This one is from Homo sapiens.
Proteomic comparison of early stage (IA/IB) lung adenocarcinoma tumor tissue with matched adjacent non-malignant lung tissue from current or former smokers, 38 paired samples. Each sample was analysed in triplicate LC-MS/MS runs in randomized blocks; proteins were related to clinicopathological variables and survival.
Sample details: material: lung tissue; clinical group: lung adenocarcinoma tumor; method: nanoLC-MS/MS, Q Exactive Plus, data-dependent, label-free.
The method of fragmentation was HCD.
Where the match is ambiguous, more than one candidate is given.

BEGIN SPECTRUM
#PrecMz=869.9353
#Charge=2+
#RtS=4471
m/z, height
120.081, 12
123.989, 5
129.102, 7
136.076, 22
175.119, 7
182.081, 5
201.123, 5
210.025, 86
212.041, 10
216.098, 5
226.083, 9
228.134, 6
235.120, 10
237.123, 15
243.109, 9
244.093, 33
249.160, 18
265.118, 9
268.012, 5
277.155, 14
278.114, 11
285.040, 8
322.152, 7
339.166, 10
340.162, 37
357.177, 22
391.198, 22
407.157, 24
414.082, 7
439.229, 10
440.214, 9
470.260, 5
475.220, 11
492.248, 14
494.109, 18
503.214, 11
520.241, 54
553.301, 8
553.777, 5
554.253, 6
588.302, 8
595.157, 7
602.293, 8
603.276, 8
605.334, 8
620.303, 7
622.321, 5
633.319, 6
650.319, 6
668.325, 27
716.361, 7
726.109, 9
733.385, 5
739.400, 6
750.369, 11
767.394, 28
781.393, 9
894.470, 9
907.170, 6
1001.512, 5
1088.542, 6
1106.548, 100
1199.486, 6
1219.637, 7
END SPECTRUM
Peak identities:
| m/z | ion |
|---|---|
| 243.109 | y2 +HS |
| 340.162 | y3 +P |
| 439.229 | y4 +V |
| 554.253 | y5 +D |
| 781.393 | y7 +NL |
| 894.470 | y8 +I |
| 1106.548 | y10 +PD |
| 553.777 | y10++ |
| 1219.637 | y11 +I |
| 277.155 | b2 +IY |
| 391.198 | b3 +N |
| 520.241 | b4 +E |
| 633.319 | b5 +I |
| 322.152 | y3-H2O |
| 1088.542 | y10-H2O |
| 503.214 | b4-NH3 |
| 249.160 | a2 |
| 492.248 | a4 |
| 339.166 | int. NEI-H2O |
| 357.177 | int. NEI |
| 407.157 | int. YNE |
| 440.214 | int. PDIN |
| 553.301 | int. PDINL |
| 668.325 | int. PDINLD |
| 136.076 | Imm-Y |
Match: IYNEIPDINLDVPHS, very strong
Modified residues: none
Molecular formula: C78H119N19O26
Calculated mass: 1737.8574 Da
Observed mass: 1737.856 Da